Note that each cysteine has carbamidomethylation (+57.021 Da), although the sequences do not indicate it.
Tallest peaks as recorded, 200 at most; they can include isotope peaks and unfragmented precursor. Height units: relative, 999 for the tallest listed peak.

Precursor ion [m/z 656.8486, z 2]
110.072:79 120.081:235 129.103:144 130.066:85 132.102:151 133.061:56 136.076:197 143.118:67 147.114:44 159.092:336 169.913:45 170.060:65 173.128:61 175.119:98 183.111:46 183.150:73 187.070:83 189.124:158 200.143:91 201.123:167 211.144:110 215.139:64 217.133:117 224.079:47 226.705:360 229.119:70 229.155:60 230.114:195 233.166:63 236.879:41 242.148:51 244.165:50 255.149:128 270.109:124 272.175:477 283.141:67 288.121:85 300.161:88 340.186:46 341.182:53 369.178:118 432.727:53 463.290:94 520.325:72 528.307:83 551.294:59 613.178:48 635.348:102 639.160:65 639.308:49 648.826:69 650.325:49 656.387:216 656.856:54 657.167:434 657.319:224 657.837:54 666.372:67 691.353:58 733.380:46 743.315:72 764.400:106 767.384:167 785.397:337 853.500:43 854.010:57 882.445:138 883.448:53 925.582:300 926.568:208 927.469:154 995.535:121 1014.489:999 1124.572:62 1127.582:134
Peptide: INSHVSFPLEGL 99%
Matched intensity: 19% | Bond coverage: 6 of 11 | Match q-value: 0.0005 | From protein: Ubiquitin carboxyl-terminal hydrolase 20 (USP20, Q9Y2K6) | Location: 599-610 | Protein's organism: Homo sapiens | Precursor neutral mass: 1311.683 Da | Termini: one end was not made by the enzyme | Residues whose order the peaks leave open: I1-V5, S6-F7
Explained peaks:
y1: 132.102
y2: 189.124
y5: 528.307
b5: 551.294
b7: 785.397
b8: 882.445
b9: 995.535
b10: 1124.572
b7-H2O: 767.384
b8-H2O(2+): 432.727
a2: 200.143
int(PLE): 340.186
imm(H): 110.072
imm(F): 120.081
b8+i: 883.448

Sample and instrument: Source organism: Homo sapiens. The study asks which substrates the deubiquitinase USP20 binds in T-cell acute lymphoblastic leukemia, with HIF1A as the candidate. Experimental condition: material: cell lysate immunoprecipitate; genotype: USP20-Flag overexpression; treatment: anti-Flag (USP20-Flag) pull-down. Proteolysis: trypsin. The experiment used Orbitrap Exploris 480 as its mass spectrometer. Fragment m/z values are singly charged equivalents where a charge could be assigned, and as recorded otherwise.